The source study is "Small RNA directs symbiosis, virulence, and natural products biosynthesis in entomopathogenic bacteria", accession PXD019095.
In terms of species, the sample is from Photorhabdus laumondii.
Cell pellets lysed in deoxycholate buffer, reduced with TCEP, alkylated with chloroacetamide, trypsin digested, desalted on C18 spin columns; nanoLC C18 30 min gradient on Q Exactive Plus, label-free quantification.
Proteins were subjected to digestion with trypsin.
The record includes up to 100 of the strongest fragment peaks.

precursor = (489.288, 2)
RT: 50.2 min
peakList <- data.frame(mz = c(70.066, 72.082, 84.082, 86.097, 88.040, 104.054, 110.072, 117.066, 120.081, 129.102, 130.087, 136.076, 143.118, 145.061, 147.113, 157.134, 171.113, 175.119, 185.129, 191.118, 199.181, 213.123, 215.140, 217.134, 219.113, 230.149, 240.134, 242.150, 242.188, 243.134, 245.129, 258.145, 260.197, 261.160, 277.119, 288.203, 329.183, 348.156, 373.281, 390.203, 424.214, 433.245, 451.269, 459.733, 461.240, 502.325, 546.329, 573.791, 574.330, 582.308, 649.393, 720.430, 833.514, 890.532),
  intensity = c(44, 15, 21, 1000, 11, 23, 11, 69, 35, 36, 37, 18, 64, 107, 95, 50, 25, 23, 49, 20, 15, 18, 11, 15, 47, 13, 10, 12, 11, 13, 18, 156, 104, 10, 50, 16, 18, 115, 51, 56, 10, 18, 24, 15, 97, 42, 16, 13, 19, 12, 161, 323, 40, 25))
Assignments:
84.082 Imm-K-NH3
86.097 Imm-L/I
117.066 a2
120.081 Imm-F
129.102 y1-H2O
130.087 y1-NH3
143.118 internal GL-CO
145.061 b2
147.113 y1
157.134 internal LA-CO
171.113 internal GL
185.129 internal LA
191.118 internal AF-CO
215.140 internal EI-CO
219.113 internal AF
230.149 a3
240.134 b3-H2O
242.150 internal GLA
242.188 y2-H2O
243.134 internal EI
258.145 b3
260.197 y2
277.119 internal FE
329.183 b4
348.156 internal AFE
373.281 y3
390.203 internal FEI
461.240 internal LAFE
502.325 y4
649.393 y5
720.430 y6
833.514 y7
890.532 y8
Peptide matches:
1. SGLAFEIIK - 0.99
Formula: C46H76N10O13; Theoretical neutral mass: 976.5593 Da; Explained intensity: 89%; Backbone bonds with an ion: 8 of 8; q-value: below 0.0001; Protein match: Helix-turn-helix domain-containing protein (GPY51_24500, A0A6L9JSP2); Protein positions: 34-42; Species: Photorhabdus laumondii